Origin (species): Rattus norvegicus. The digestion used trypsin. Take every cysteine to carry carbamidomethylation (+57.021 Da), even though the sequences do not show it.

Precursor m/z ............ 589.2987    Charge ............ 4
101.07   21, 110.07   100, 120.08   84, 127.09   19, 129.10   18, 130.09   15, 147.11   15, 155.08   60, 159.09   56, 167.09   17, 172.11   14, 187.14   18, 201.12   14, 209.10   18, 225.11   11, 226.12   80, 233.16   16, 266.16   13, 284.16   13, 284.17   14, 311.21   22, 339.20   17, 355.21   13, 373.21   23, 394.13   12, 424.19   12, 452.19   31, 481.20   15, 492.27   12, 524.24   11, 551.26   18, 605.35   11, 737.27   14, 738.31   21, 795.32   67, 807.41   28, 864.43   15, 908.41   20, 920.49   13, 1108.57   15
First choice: unknown
Observed mass: 2353.166 Da